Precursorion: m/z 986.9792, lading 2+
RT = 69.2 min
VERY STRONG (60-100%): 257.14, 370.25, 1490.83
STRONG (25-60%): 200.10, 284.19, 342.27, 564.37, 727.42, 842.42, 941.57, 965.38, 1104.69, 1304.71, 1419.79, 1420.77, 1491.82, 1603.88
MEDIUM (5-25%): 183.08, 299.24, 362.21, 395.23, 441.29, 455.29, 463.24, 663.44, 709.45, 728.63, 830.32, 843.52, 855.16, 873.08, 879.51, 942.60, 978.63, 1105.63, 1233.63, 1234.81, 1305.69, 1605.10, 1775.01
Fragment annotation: 362.21 y3 +SQK, 463.24 y4 +T, 564.37 y5 +T, 727.42 y6 +Y, 842.42 y7 +D, 941.57 y8 +V, 1104.69 y9 +Y, 1233.63 y10 +E, 1304.71 y11 +A, 1419.79 y12 +D, 1490.83 y13 +A, 1603.88 y14 +I, 200.10 b2 +AQ, 257.14 b3 +G, 370.25 b4 +L, 709.45 y6-H2O, 183.08 b2-NH3, 342.27 a4, 455.29 a5, 843.52 y7 isotope, 942.60 y8 isotope, 1105.63 y9 isotope, 1234.81 y10 isotope, 1305.69 y11 isotope, 1420.77 y12 isotope, 1491.82 y13 isotope
Best hit: AQGLIADAEYVDYTTSQK - 99%
Monoisotopic mass: 1971.9426 Da
Explained intensity: 80%
Bond coverage: 14 of 17
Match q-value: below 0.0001
Source protein: Toxolysin TLN4 (TLN4, S8GMZ4)

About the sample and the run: The sample was taken from Toxoplasma gondii. Enzymatic digestion was performed using trypsin. MS instrument: Orbitrap Eclipse. The fragment scans are low resolution (about ±0.5 m/z).